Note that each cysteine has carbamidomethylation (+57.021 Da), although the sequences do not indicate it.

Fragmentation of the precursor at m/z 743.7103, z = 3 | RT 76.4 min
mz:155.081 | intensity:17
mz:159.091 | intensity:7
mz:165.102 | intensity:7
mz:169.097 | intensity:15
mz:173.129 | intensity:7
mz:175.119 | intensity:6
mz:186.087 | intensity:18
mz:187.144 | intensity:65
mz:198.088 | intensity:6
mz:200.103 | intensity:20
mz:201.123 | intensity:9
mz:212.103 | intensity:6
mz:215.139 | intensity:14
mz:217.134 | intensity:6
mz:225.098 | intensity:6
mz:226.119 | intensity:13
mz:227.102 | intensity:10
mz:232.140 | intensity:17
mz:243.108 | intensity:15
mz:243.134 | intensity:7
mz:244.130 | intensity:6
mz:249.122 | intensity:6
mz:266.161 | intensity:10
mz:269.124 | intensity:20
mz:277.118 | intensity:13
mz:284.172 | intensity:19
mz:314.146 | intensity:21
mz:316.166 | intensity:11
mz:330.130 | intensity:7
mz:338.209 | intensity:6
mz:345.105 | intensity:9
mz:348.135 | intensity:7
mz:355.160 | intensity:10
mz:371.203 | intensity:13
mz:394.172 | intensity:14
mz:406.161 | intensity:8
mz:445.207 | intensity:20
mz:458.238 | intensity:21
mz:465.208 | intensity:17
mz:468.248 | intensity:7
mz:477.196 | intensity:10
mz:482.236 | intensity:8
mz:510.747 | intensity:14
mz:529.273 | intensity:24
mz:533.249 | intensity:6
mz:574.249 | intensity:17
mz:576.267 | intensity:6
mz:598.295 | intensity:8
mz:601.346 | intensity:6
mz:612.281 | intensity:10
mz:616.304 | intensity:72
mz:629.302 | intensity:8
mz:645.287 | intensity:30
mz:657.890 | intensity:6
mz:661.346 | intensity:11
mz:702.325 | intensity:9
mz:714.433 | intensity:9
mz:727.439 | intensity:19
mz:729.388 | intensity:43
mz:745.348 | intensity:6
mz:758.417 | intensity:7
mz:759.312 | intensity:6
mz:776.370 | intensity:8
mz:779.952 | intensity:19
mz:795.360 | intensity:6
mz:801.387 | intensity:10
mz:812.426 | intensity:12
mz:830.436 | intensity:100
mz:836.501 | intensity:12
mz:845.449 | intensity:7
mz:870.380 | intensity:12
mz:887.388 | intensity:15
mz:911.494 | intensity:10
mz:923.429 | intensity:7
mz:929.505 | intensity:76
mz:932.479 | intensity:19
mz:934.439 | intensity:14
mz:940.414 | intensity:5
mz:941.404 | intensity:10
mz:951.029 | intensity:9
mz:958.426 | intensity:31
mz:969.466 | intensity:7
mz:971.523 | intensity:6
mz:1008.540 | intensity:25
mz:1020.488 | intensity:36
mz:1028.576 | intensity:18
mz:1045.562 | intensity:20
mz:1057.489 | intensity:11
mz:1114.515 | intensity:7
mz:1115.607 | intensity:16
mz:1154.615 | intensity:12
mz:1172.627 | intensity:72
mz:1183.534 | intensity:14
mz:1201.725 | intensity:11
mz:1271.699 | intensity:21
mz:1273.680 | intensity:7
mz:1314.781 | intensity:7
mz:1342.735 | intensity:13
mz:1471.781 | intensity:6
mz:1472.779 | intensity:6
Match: AGANPAFEEAVGSVVTLSASSHK - 0.99
Molecular formula: C96H153N27O34
Calculated mass: 2228.1073 Da
Mass error: +0.8 ppm
Intensity explained: 69%
Residues whose order the peaks leave open: A1-A3, P5-A6, H22-K23
Assignments:
284.172  y2+
371.203  y3+
458.238  y4+
529.273  y5+
616.304  y6+
729.388  y7+
830.436  y8+
929.505  y9+
1028.576  y10+
1115.607  y11+
1172.627  y12+
1271.699  y13+
1342.735  y14+
1471.781  y15+
200.103  b3+
314.146  b4+
482.236  b6+
629.302  b7+
887.388  b9+
958.426  b10+
1057.489  b11+
1114.515  b12+
266.161  y2-H2O+
598.295  y6-H2O+
812.426  y8-H2O+
911.494  y9-H2O+
1154.615  y12-H2O+
394.172  b5-NH3+
465.208  b6-NH3+
612.281  b7-NH3+
940.414  b10-H2O+
941.404  b10-NH3+
1183.534  b13-H2O+
169.097  int PA
173.129  int VT-CO
186.087  int AN
187.144  int TL-CO
201.123  int VT
212.103  int NP
215.139  int TL
225.098  int SH
226.119  int VGS-H2O
243.108  int GAN
244.130  int VGS
249.122  int FE-CO
277.118  int FE
316.166  int PAF
330.130  int EEA
406.161  int FEE
445.207  int PAFE
477.196  int AFEE
574.249  int PAFEE
645.287  int PAFEEA
1472.779  y15+ M+1

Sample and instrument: Origin (species): Ovis aries. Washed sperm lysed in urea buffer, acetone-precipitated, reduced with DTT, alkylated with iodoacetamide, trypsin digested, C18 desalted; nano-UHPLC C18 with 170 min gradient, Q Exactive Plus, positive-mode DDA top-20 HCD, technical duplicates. Recorded for this sample: strain: hair sheep. Digested with trypsin. The peptides were measured on Q Exactive Plus.